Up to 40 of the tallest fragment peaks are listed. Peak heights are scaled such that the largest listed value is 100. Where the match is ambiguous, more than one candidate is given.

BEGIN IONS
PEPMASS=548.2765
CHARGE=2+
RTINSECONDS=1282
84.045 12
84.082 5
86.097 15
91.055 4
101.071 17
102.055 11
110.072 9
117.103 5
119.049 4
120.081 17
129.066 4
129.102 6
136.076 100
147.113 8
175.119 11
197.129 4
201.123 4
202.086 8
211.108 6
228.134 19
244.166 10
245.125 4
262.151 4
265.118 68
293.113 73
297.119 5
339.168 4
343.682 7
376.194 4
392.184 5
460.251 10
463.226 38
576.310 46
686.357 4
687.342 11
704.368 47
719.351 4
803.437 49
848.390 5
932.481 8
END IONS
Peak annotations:
175.119	y1 +R
262.151	y2 +S
376.194	y3 +N
463.226	y4 +S
576.310	y5 +I
704.368	y6 +Q
803.437	y7 +V
932.481	y8 +E
293.113	b2 +YE
392.184	b3 +V
245.125	y2-NH3
686.357	y6-H2O
687.342	y6-NH3
343.682	y6-H2O 2+
265.118	a2
201.123	internal IS
228.134	internal VQ
84.045	immonium E-H2O
86.097	immonium L/I
101.071	immonium Q
102.055	immonium E
136.076	immonium Y
Rank 1: YEVQISNSR [99%]
PTMs: none
Chemical formula: C46H74N14O17
Calculated mass: 1094.5356 Da
Mass error: +2.6 ppm
Cleavages seen: 8 of 8
Order taken from the database: none

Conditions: Proteins were digested with trypsin. The peptide ions were fragmented by HCD.